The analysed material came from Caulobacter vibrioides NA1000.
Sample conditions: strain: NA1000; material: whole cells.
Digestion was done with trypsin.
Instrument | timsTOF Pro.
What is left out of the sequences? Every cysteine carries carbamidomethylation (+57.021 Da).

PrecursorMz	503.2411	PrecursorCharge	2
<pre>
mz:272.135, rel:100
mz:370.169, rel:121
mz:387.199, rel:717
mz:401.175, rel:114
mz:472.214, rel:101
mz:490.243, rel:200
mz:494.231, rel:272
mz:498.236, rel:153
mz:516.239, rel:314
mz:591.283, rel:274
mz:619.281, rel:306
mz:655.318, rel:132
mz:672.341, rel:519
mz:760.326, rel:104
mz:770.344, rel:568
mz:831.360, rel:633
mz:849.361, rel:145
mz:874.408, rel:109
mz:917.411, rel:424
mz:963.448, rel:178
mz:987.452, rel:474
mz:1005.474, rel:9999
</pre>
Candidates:
#1 AFDREPDR (prob. 0.99)
PTMs: none; Elemental formula: C42H64N14O15; Calculated mass: 1004.4676 Da; Error: +0.1 ppm; Explained intensity: 92%; Bonds covered: 4 of 7; Protein's organism: Caulobacter vibrioides; Precursor neutral mass: 1004.468 Da; Residues whose order the peaks leave open: A1-D3, P6-D7
Peaks accounted for:
<pre>
mz:272.135, rel:100, annotation:y2-H2O+
mz:370.169, rel:121, annotation:y3-NH3+
mz:387.199, rel:717, annotation:y3+
mz:401.175, rel:114, annotation:int DRE
mz:472.214, rel:101, annotation:unknown
mz:490.243, rel:200, annotation:b4+
mz:494.231, rel:272, annotation:precursor-H2O++
mz:498.236, rel:153, annotation:unknown
mz:516.239, rel:314, annotation:y4+
mz:591.283, rel:274, annotation:a5+
mz:619.281, rel:306, annotation:b5+
mz:655.318, rel:132, annotation:y5-NH3+
mz:672.341, rel:519, annotation:y5+
mz:760.326, rel:104, annotation:unknown
mz:770.344, rel:568, annotation:y6-NH3+
mz:831.360, rel:633, annotation:b7+
mz:849.361, rel:145, annotation:unknown
mz:874.408, rel:109, annotation:unknown
mz:917.411, rel:424, annotation:y7-NH3+
mz:963.448, rel:178, annotation:unknown
mz:987.452, rel:474, annotation:unknown
mz:1005.474, rel:9999, annotation:precursor+
</pre>